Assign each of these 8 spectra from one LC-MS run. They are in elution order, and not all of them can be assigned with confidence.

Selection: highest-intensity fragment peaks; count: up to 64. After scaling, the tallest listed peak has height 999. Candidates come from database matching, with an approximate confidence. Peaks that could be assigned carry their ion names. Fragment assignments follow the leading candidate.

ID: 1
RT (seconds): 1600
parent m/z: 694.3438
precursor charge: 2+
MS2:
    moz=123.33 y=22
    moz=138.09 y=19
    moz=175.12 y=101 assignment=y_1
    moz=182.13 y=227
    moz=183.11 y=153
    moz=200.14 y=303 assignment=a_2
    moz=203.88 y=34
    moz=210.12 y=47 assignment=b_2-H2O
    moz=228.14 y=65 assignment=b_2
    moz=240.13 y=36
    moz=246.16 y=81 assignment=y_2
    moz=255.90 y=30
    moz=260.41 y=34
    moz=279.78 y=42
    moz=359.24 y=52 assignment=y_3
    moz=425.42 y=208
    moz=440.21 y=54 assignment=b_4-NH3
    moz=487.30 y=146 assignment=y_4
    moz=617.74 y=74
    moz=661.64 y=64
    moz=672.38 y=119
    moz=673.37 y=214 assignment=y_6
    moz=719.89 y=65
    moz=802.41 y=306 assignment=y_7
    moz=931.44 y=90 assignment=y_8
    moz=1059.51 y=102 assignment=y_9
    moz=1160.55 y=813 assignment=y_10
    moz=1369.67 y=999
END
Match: QVTQEEGQ[+0.9840]QLAR, 90%; else QVTQEEGQQ[+0.9840]LAR, 5%
Mass error: -0.6 ppm | Protein: Ras-related protein R-Ras2 (RRAS2, P62070) | Protein's organism: Homo sapiens

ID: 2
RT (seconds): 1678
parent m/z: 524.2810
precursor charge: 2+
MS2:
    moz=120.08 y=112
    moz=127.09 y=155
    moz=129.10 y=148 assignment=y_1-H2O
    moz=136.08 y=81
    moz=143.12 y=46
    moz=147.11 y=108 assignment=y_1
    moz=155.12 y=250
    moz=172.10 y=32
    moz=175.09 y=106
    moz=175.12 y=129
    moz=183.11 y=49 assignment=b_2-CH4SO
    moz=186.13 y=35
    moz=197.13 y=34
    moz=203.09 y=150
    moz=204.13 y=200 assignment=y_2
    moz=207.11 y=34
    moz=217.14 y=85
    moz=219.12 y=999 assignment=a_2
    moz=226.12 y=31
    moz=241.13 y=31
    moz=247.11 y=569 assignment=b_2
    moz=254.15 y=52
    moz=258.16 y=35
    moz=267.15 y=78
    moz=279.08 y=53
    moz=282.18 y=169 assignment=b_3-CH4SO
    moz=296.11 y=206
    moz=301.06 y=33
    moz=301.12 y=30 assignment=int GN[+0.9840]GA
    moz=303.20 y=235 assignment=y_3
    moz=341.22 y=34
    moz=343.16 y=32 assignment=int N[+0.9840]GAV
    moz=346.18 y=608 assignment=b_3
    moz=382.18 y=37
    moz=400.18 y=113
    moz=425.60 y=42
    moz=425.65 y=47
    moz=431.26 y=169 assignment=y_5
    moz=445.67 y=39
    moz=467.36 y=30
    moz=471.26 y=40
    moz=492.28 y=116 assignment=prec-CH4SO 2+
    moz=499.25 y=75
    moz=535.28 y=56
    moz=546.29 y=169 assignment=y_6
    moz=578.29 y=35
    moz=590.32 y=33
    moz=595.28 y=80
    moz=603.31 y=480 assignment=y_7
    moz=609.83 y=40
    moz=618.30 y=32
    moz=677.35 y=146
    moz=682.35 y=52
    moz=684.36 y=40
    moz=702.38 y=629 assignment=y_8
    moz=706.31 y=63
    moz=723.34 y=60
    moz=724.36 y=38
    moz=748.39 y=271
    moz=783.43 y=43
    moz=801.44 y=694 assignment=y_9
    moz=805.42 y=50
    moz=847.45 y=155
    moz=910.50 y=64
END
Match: M[+15.9949]VVVGN[+0.9840]GAVGK, 99%
Mass error: +4.2 ppm

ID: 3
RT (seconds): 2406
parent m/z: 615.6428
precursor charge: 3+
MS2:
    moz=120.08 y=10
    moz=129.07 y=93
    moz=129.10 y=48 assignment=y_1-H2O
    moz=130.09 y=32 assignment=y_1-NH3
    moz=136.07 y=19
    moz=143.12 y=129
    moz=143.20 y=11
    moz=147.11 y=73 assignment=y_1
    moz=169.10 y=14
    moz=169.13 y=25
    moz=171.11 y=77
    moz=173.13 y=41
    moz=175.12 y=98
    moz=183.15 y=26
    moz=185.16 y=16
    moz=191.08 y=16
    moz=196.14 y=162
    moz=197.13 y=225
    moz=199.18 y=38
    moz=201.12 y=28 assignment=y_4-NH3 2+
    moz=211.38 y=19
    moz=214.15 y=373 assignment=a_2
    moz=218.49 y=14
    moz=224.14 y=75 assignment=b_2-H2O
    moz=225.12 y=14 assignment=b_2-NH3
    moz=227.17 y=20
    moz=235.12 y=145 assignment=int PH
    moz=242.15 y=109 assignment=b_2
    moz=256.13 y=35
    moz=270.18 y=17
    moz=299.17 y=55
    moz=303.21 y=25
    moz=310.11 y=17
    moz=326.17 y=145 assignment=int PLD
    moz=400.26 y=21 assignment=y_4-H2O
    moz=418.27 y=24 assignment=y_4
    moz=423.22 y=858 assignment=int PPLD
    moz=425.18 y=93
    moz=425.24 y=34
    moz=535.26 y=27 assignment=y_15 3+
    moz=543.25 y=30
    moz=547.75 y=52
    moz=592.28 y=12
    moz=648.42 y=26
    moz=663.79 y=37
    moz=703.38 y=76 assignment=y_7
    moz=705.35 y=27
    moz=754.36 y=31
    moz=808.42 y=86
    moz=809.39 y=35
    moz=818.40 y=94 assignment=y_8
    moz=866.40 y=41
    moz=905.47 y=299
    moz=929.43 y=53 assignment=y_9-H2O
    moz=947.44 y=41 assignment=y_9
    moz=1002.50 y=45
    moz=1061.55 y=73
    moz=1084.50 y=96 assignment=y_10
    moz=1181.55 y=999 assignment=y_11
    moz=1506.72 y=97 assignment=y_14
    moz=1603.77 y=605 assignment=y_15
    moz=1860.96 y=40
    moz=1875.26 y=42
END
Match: QIPPLDPHEN[+0.9840]GNNGTIK, 95%
Mass error: +0.1 ppm | Protein: Ras-related protein Rab-31 (RAB31, Q13636) | Protein's organism: Homo sapiens

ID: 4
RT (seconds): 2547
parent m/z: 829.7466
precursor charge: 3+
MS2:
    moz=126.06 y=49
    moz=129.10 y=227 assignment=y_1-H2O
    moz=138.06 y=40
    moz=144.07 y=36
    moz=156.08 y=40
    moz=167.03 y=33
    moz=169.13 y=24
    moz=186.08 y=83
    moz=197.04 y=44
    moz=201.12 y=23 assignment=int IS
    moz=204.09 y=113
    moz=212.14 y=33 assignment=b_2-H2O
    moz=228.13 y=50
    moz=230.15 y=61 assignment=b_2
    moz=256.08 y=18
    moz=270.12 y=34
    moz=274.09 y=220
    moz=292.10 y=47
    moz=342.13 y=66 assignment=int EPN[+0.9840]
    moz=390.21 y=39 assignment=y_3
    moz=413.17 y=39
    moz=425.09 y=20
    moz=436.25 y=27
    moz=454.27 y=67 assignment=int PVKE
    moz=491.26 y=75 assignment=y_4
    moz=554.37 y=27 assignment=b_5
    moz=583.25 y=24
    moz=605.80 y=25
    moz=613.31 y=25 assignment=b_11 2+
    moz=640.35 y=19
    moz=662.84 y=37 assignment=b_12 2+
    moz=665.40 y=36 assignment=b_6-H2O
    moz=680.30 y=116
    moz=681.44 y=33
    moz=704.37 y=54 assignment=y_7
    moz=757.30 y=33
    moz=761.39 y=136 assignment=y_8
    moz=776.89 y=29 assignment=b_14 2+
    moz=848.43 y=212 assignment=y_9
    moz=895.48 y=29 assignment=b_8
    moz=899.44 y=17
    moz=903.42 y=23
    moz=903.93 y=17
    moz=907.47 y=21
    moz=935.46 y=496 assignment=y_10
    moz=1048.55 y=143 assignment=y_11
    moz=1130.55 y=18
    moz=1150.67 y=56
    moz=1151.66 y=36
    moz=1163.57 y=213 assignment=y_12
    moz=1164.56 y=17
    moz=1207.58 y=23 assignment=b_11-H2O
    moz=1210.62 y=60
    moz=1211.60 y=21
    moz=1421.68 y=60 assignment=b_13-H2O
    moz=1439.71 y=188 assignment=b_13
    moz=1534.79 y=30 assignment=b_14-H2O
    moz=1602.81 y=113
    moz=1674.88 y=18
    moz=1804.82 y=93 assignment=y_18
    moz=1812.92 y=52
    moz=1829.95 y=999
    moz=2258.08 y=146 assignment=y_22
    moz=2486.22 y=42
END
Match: KTPVKEPN[+0.9840]SENVDISSGGGVTGWK, 85%; else KTPVKEPNSEN[+0.9840]VDISSGGGVTGWK, 10%
Mass error: -4.4 ppm

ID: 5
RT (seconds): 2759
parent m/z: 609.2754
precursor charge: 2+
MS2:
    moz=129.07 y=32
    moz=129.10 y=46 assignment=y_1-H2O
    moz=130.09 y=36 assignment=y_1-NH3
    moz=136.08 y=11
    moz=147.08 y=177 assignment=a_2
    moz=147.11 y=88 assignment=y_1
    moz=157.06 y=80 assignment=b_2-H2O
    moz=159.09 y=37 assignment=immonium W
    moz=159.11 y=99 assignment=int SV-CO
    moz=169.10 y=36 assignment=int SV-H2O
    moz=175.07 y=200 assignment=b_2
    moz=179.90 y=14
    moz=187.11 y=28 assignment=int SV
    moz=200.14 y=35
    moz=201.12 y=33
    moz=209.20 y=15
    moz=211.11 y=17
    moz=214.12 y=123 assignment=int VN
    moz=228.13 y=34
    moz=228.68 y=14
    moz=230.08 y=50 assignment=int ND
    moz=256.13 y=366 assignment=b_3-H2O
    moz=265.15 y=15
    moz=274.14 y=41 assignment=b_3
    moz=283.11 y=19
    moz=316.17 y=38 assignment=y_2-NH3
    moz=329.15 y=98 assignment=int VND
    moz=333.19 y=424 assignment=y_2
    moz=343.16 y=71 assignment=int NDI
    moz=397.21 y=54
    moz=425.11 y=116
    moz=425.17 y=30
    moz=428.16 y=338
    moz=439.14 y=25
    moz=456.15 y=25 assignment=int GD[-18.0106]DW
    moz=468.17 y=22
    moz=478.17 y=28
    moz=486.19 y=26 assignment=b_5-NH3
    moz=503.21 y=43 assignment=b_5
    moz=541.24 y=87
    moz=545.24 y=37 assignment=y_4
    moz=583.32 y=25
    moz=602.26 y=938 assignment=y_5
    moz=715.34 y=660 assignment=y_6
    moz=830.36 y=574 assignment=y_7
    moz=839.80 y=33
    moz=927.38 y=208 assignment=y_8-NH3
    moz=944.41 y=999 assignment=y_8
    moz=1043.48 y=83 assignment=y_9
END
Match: SSVNDIGD[-18.0106]DWK, 45%; else SSVNDIGDD[-18.0106]WK, 45%
Protein: Avidin (AVD, P02701) | Protein's organism: Gallus gallus

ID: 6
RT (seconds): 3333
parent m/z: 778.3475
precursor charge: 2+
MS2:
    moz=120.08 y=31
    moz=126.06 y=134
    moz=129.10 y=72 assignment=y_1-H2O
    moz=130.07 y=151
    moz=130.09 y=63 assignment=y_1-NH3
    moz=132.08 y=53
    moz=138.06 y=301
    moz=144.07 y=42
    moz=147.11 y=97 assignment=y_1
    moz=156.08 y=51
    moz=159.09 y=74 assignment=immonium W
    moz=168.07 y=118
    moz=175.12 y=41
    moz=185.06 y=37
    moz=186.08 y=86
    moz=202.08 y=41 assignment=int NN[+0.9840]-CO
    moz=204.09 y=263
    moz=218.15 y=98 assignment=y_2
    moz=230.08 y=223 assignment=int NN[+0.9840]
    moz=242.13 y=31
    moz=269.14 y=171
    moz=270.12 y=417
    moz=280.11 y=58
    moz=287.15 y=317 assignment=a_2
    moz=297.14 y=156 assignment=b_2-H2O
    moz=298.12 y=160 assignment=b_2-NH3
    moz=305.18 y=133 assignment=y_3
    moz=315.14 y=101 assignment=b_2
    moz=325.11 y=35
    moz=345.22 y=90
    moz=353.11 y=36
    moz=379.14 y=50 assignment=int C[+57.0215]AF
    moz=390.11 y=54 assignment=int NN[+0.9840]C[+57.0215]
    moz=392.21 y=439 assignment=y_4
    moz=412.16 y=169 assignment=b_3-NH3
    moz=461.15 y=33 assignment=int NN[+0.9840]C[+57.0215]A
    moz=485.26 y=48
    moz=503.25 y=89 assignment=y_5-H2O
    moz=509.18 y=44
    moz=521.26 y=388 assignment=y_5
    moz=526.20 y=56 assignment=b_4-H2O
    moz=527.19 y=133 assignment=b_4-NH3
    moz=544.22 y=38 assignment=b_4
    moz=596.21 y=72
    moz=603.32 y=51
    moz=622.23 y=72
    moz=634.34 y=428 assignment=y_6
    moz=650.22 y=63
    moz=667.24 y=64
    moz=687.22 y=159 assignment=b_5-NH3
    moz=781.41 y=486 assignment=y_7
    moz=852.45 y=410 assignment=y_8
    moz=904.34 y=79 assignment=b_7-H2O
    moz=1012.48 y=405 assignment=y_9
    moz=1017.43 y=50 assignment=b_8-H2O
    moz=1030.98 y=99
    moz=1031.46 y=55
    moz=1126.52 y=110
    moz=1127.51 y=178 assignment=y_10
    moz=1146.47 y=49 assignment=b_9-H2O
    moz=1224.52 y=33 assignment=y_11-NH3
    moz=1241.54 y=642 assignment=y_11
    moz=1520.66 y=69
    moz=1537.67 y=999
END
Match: QWNN[+0.9840]C[+57.0215]AFLESSAK, 70%; else QWN[+0.9840]NC[+57.0215]AFLESSAK, 25%

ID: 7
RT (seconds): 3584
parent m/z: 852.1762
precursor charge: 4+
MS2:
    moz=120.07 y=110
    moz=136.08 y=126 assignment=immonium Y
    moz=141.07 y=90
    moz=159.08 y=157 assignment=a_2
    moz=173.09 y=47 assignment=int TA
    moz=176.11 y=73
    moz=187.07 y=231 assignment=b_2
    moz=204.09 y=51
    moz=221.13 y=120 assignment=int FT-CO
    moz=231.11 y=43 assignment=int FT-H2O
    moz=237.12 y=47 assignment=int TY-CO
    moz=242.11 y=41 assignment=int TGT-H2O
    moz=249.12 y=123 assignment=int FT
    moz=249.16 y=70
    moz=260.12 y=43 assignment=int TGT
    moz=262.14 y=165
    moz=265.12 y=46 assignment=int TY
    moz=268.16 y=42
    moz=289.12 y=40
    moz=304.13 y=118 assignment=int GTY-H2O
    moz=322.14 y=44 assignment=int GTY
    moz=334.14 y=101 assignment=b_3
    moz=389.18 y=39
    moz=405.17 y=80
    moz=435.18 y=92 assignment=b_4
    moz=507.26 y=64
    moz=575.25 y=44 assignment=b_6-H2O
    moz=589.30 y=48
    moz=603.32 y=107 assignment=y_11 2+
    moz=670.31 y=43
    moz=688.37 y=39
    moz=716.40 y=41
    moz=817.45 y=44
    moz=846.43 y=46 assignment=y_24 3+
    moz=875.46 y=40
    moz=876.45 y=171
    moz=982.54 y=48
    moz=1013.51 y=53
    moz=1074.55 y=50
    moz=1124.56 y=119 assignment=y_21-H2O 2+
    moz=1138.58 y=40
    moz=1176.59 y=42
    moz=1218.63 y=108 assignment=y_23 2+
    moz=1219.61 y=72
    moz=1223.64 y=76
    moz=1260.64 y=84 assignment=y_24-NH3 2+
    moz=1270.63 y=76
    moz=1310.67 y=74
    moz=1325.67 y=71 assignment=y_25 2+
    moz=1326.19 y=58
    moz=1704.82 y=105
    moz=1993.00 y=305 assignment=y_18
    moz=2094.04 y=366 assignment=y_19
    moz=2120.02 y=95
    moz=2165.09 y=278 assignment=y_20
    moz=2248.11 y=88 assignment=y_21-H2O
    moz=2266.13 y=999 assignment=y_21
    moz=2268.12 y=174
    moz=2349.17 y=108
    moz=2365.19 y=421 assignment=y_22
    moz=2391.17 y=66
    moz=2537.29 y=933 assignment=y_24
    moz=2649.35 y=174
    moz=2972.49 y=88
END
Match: GEFTGTYITAVTATSNEIKESPLHGTQNTIN[-17.0265]K, 10%; else GEFTGTYITAVTATSNEIKESPLHGTQN[-17.0265]TINK, 10%; else GEFTGTYITAVTATSNEIKESPLHGTQ[-17.0265]NTINK, 5%; else another sequence or form, 75%

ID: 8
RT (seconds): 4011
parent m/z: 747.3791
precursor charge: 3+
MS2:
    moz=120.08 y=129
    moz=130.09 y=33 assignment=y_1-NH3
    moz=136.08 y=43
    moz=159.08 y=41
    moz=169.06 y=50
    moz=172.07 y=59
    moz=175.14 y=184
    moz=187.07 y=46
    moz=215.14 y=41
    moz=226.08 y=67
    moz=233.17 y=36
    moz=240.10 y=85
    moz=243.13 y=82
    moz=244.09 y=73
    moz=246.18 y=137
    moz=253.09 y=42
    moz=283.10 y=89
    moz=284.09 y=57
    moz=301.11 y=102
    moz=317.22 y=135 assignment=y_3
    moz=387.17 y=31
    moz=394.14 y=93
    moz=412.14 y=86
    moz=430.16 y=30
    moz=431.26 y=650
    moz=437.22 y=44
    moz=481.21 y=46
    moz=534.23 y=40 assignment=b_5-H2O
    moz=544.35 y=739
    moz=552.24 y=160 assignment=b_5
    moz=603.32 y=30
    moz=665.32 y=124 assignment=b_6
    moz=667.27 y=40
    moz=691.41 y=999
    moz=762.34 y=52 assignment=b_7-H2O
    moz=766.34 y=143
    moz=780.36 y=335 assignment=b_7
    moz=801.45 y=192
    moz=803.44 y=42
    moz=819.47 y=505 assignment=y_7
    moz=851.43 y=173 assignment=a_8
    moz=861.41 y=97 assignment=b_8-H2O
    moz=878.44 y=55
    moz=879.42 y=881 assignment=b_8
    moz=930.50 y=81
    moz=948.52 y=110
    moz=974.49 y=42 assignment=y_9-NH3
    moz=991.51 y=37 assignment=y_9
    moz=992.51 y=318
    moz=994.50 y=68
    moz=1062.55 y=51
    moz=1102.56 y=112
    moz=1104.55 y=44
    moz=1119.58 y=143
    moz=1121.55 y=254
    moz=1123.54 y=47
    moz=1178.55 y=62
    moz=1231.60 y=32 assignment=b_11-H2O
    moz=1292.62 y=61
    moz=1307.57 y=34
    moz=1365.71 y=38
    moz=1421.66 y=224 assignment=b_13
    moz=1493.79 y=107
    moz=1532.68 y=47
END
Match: NKDGHIN[+0.9840]VQELGDVM[+15.9949]KQLGK, 40%; else NKDGHINVQ[+0.9840]ELGDVM[+15.9949]KQLGK, 5%; else another sequence or form, 55%

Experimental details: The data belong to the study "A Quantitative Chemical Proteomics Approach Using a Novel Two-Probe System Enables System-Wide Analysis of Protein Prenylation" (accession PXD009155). The study covers Homo sapiens and Mus musculus. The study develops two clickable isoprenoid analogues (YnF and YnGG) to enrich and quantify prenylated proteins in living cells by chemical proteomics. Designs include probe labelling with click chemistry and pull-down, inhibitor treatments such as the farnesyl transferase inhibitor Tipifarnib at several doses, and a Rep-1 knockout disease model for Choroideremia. The peptides come from proteins digested with trypsin. Tandem mass spectra were obtained on Q Exactive.